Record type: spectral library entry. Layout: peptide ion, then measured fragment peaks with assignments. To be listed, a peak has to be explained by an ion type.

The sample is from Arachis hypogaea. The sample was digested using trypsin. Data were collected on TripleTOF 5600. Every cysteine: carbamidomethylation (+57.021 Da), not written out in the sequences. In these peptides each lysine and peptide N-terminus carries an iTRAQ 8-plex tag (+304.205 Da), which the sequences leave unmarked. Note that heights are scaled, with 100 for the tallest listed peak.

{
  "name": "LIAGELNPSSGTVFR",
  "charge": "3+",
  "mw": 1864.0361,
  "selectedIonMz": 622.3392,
  "ms2": [[175.1194, 39, "y1"], [305.1630, 22, "y2-17"], [322.1928, 11, "y2"], [418.2962, 100, "b1"], [531.3783, 53, "b2"], [579.3299, 15, "y5"], [602.4161, 24, "b3"], [659.4459, 25, "b4"], [666.3526, 21, "y6"], [753.3780, 38, "y7"], [788.4861, 34, "b5"], [850.4517, 59, "y8"], [901.5618, 14, "b6"], [964.4887, 21, "y9"], [1015.6069, 14, "b7"]]
}
Confidence: very high

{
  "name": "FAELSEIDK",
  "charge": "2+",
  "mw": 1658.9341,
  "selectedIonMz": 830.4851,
  "ms2": [[305.2145, 8, "whole tag"], [424.2868, 3, "a1"], [451.3182, 32, "y1"], [452.2794, 8, "b1"], [523.3179, 5, "b2"], [652.3519, 3, "b3"], [765.4374, 7, "b4"], [821.4609, 3, "parent-18^2"], [895.5132, 4, "y5"], [981.5114, 7, "b6"], [1008.5991, 4, "y6"], [1208.6737, 5, "y8"], [1209.6339, 6, "b8"], [1659.9323, 100, "parent"]]
}
Confidence: very high

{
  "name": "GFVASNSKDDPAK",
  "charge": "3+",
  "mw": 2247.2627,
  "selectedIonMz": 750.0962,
  "ms2": [[305.2142, 20, "whole tag"], [362.2286, 24, "b1"], [451.3178, 30, "y1"], [481.3063, 17, "a2"], [509.3090, 25, "b2"], [580.3740, 13, "a3"], [608.3694, 34, "b3"], [619.4034, 100, "y3"], [679.4079, 15, "b4"], [766.4480, 9, "b5"], [815.4333, 31, "b10^2"], [849.4772, 8, "y5"], [880.4915, 7, "b6"], [1514.8148, 9, "b9"]]
}
Confidence: very high

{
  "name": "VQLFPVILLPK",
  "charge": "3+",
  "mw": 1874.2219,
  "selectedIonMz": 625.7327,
  "ms2": [[197.1295, 27, "internal-PV"], [274.6874, 10, "y2^2"], [305.2124, 15, "whole tag"], [310.2127, 13, "internal-PVI"], [376.2859, 11, "a1"], [404.2751, 50, "b1"], [451.3158, 43, "y1"], [504.3446, 9, "a2"], [532.3378, 74, "b2"], [548.3647, 100, "y2"], [617.4329, 19, "a3"], [644.4243, 8, "y3-17"], [645.4229, 93, "b3"], [661.4501, 11, "y3"], [774.5395, 5, "y4"], [792.4943, 15, "b4"], [889.5406, 6, "b5"], [988.6122, 42, "b6"], [1101.7040, 14, "b7"]]
}
Confidence: very high

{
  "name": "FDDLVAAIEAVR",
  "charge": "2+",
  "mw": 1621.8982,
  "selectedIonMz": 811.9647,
  "ms2": [[175.1199, 56, "y1"], [257.1596, 17, "y2-17"], [345.2239, 48, "y3"], [452.2760, 66, "b1"], [567.3085, 55, "b2"], [658.3927, 16, "y6"], [682.3460, 39, "b3"], [729.4141, 45, "y7"], [795.4290, 34, "b4"], [941.5774, 100, "y9"], [965.5115, 27, "b6"], [1036.5447, 40, "b7"], [1056.6207, 44, "y10"], [1171.6281, 62, "y11"]]
}
Confidence: very high